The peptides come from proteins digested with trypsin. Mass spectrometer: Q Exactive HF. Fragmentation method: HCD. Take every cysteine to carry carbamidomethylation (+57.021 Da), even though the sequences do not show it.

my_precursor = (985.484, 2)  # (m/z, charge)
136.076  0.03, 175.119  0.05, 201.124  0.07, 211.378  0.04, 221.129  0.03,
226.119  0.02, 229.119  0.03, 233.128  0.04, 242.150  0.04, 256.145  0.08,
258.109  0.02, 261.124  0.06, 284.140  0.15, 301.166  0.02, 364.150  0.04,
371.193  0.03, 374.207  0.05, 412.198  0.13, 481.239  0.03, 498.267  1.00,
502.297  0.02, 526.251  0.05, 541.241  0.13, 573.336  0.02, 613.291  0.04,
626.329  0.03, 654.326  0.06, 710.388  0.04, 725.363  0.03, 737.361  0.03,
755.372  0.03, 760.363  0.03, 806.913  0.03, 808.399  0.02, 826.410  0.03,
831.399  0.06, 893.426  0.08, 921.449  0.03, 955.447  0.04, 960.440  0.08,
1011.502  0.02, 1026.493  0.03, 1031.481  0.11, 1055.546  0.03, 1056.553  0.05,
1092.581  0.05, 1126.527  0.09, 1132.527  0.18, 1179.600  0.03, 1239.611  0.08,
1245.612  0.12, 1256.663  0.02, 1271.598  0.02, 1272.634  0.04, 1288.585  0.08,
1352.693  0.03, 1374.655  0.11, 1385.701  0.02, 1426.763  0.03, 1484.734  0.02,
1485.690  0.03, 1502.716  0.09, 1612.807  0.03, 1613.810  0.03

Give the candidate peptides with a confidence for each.
LAPWQELTAEAFDPPER [99%]

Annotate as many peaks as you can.
y1 at 175.119, internal PW-28 at 256.145, internal QE at 258.109, internal PW at 284.140, internal QEL at 371.193, internal PWQ at 412.198, y4-17 at 481.239, y4 at 498.267, internal PWQE at 541.241, y5 at 613.291, internal PWQEL at 654.326, b6 at 725.363, internal PWQELT at 755.372, y6 at 760.363, y7 at 831.399, y15(2+) at 893.426, y8 at 960.440, y9 at 1031.481, y10 at 1132.527, y11 at 1245.612, y12 at 1374.655, y13-17 at 1485.690, y13 at 1502.716

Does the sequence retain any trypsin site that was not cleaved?
Count: 0.